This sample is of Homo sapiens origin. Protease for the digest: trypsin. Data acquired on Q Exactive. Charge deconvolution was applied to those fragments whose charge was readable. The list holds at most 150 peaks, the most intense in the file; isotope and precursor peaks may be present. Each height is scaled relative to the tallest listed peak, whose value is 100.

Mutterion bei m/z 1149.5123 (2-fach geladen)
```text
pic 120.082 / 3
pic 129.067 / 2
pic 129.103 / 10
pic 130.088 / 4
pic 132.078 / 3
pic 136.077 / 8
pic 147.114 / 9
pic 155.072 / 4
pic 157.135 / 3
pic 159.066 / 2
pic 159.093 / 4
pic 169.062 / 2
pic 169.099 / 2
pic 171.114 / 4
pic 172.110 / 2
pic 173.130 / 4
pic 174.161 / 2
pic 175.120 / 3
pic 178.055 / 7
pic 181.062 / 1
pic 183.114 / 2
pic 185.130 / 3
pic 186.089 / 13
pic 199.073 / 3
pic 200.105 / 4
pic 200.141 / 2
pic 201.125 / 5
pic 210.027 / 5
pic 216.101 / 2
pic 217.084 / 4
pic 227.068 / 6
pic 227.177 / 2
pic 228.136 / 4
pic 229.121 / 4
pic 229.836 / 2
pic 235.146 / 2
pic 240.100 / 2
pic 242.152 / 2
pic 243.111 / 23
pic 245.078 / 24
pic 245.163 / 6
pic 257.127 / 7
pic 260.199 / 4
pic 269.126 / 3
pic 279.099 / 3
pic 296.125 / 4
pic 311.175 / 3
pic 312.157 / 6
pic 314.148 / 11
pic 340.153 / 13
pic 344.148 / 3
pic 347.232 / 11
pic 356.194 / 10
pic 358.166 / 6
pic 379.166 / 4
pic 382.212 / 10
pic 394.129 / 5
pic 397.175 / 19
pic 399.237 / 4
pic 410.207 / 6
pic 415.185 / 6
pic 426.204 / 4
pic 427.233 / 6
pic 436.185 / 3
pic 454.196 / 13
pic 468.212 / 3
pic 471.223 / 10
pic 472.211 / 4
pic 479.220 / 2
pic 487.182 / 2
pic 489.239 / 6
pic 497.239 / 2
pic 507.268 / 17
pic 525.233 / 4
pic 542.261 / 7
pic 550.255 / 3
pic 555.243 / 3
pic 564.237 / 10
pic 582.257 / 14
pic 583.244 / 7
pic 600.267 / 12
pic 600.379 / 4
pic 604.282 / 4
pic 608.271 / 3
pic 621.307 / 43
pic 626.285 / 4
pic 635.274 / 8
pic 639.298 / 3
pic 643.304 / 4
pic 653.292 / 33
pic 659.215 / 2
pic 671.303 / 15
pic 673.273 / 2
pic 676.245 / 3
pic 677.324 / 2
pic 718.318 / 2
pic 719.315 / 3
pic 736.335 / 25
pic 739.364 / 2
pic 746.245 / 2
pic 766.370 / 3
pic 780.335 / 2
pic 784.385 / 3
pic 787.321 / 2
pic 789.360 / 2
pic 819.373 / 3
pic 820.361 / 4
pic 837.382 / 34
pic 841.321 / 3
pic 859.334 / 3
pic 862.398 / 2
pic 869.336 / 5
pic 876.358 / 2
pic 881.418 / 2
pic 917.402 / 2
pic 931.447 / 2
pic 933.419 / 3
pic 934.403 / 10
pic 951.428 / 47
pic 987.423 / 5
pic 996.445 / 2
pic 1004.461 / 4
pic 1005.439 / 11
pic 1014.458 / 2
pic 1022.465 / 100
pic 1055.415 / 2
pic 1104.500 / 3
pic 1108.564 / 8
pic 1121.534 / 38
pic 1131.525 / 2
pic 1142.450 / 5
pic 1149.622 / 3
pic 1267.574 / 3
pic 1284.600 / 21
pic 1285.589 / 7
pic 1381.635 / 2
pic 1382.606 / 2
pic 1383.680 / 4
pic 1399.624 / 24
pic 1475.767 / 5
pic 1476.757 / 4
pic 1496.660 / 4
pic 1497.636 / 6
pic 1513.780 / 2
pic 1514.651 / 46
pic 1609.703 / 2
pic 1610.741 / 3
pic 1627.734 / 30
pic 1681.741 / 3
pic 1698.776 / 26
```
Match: EDLGGQALDDYVANTDNC[Carbamidomethyl]SLK
Estimated confidence: 0.99
Mods: carbamidomethylation on C18
Mass error: -0.7 ppm
Share of listed intensity explained: 74%
Bonds covered: 19 of 20
Protein match: GTPase IMAP family member 5 (GIMAP5, Q96F15)
Species: Homo sapiens
Stretches of unproven order: E1-D2
Fragment ions: 129.103 y1-H2O, 130.088 y1-NH3, 136.077 imm Y, 147.114 y1, 157.135 int(AL-CO), 171.114 int(LG), 172.110 int(QA-CO), 173.130 int(SL-CO), 183.114 int(SL-H2O), 185.130 int(AL), 186.089 int(GQ), 200.105 int(QA), 201.125 int(SL), 216.101 int(NT), 217.084 a2, 227.068 b2-H2O, 228.136 int(LGG), 229.121 int(DL), 243.111 int(GGQ), 245.078 b2, 257.127 int(GQA), 260.199 y2, 279.099 int(DY), 314.148 int(GGQA), 340.153 b3-H2O, 344.148 int(LDD), 347.232 y3, 356.194 int(LGGQ), 358.166 b3, 394.129 int(DDY), 397.175 b4-H2O, 415.185 b4, 454.196 b5-H2O, 472.211 b5, 507.268 y4, 582.257 b6-H2O, 583.244 b6-NH3, 600.267 b6, 604.282 y5-NH3, 621.307 y5, 653.292 b7-H2O, 671.303 b7, 718.318 y6-H2O, 719.315 y6-NH3, 736.335 y6, 784.385 b8, 819.373 y7-H2O, 820.361 y7-NH3, 837.382 y7, 933.419 y8-H2O, 934.403 y8-NH3, 951.428 y8, 1004.461 y9-H2O, 1005.439 y9-NH3, 1022.465 y9, 1104.500 y10-NH3, 1121.534 y10, 1267.574 y11-NH3, 1284.600 y11, 1382.606 y12-NH3, 1399.624 y12, 1497.636 y13-NH3, 1514.651 y13, 1627.734 y14, 1681.741 y15-NH3, 1698.776 y15